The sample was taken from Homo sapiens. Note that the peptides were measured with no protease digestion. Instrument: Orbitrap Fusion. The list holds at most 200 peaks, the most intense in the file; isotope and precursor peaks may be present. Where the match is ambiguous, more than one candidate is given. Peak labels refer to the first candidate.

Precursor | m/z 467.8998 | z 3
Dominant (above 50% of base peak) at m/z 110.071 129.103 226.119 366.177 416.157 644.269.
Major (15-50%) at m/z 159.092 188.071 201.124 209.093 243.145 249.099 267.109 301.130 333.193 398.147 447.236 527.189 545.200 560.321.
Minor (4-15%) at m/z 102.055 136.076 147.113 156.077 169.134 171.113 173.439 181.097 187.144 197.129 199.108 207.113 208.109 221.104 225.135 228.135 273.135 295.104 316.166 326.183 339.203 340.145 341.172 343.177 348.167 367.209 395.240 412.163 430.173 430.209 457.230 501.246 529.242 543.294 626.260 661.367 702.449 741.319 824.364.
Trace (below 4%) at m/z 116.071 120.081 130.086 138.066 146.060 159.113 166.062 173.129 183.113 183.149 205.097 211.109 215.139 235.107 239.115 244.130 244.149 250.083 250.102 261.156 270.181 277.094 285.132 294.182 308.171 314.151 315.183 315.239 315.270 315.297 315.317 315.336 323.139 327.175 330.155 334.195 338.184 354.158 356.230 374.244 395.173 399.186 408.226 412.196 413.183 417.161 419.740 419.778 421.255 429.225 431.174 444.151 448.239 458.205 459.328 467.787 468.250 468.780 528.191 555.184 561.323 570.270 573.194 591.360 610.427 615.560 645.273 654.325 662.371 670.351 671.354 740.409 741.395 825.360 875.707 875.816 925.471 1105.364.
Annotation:
644.269,b5
416.157,internal HYD
110.071,immonium H
366.177,b3
333.193,y2
545.200,internal EHYD
447.236,y3
159.092,immonium W
201.124,a2
560.321,y4
136.076,immonium Y
626.260,b5-H2O
430.209,y3-NH3
348.167,b3-H2O
529.242,b4
430.173,internal EHY
824.364,b7-H2O
102.055,immonium E
543.294,y4-NH3
501.246,a4
661.367,y5
412.163,internal EHY-H2O
316.166,y2-NH3
741.319,b6
429.225,y3-H2O
205.097,y1
741.395,y6-NH3
825.360,b7-H2O iso1
740.409,y6-H2O
211.109,b2-H2O
645.273,b5 iso1
315.183,y2-H2O
338.184,a3
356.230,internal INK
448.239,y3 iso1
431.174,internal EHY iso1
561.323,y4 iso1
417.161,internal HYD iso1
334.195,y2 iso1
662.371,y5 iso1
Best match: VEHYDPTINKW (prob. 99%)
Error: +3.6 ppm
Explained intensity: 45%
Bonds covered: 8 of 10
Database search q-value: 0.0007
Protein: Ectoderm-neural cortex protein 1 (ENC1, O14682)
Position in protein: 414-424
Taxon: Homo sapiens
Order not shown by the fragments: V1-H3